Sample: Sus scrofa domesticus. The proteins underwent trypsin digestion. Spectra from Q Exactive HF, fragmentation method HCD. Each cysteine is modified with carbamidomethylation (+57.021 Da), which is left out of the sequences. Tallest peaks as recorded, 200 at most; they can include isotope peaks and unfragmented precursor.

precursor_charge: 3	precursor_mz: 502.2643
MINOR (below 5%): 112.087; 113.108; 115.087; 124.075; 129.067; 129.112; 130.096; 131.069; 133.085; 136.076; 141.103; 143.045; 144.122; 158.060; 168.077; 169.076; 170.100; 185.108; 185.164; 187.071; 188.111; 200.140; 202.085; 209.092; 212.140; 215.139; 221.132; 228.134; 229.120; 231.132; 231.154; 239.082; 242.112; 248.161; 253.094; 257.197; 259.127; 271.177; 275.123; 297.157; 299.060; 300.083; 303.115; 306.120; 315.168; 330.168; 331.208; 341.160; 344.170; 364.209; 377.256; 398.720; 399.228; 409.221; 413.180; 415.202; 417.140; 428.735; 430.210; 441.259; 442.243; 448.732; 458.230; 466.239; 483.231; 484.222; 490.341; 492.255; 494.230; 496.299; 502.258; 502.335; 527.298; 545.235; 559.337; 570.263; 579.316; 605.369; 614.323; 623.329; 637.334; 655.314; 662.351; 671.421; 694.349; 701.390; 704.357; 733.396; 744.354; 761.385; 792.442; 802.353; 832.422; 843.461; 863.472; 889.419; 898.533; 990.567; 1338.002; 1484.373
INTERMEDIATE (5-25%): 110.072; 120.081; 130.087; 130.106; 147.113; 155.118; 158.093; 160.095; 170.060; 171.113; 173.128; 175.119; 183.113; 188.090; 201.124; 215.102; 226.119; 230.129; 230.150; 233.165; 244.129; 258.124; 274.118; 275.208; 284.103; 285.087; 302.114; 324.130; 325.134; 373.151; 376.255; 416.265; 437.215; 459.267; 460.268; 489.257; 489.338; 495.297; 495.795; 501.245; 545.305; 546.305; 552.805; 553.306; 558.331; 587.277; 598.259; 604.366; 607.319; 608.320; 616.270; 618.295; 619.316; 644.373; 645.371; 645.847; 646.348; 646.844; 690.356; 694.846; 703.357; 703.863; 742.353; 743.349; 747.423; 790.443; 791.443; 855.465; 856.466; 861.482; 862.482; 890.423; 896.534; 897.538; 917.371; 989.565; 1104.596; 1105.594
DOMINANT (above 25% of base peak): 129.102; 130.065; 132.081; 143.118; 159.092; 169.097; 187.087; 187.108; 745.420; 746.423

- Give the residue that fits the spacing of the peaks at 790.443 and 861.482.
  Difference 71.039, in line with alanine (A) (residue mass 71.037).

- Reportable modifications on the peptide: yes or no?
  No reportable modification.

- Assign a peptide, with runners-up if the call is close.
  #1 VDWDKAWDITKK (99%)

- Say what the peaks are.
  - 129.102: y(1)-H2O
- 130.087: y(1)-NH3
- 147.113: y(1)
- 159.092: immonium W
- 160.095: immonium W iso1
- 187.108: a(2)
- 188.111: a(2) iso1
- 215.102: b(2)
- 257.197: y(2)-H2O
- 275.208: y(2)
- 315.168: DKA internal
- 330.168: DIT internal
- 373.151: AWD internal
- 376.255: y(3)
- 377.256: y(3) iso1
- 417.140: DWD internal
- 430.210: WDK internal
- 489.338: y(4)
- 490.341: y(4) iso1
- 495.297: y(8)++
- 495.795: y(8)++ iso1
- 496.299: y(8)++ iso2
- 501.245: WDKA internal
- 545.235: DWDK internal
- 552.805: y(9)++
- 553.306: y(9)++ iso1
- 604.366: y(5)
- 605.369: y(5) iso1
- 637.334: y(10)-NH3++
- 645.847: y(10)++
- 646.348: y(10)++ iso1
- 646.844: y(10)++ iso2
- 694.349: y(11)-H2O++
- 694.846: y(11)-NH3++
- 703.357: y(11)++
- 703.863: y(11)++ iso1
- 790.443: y(6)
- 791.443: y(6) iso1
- 792.442: y(6) iso2
- 861.482: y(7)
- 862.482: y(7) iso1
- 1104.596: y(9)
- 1105.594: y(9) iso1

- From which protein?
  Alpha-1,4 glucan phosphorylase (PYGB, A0A5G2QWP3), residues 365 to 376 (shared; other genes: 15).